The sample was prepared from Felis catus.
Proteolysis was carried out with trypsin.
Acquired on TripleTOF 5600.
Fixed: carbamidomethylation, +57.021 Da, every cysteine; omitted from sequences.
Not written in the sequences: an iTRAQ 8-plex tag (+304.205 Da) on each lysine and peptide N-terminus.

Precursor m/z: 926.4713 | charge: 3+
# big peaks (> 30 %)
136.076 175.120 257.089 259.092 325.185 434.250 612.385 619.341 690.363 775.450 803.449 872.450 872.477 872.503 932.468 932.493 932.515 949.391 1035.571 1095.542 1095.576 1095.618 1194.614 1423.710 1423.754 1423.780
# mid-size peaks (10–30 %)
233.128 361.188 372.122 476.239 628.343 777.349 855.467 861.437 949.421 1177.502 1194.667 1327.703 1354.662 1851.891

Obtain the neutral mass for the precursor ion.
2776.392 Da, which is the difference m/z − 1.00728 multiplied by 3.

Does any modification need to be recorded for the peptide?
No, nothing to report.

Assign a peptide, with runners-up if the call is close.
EGQALEYVCPSGFYPYPVQIR
Match confidence: very high

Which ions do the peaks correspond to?
* 872.50 = y7
* 690.36 = b4
* 932.49 = b6
* 136.08 = immonium Y
* 1423.75 = y12
* 612.39 = y5
* 434.25 = b1
* 619.34 = b3
* 803.45 = b5
* 1095.58 = b7
* 1035.57 = y8
* 1194.61 = b8
* 175.12 = y1
* 775.45 = y6
* 1354.66 = b9
* 855.47 = y7-NH3

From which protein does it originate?
Complement factor B (CFB, A0ABI7YSR0), residues 54 to 74.

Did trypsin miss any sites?
There are none.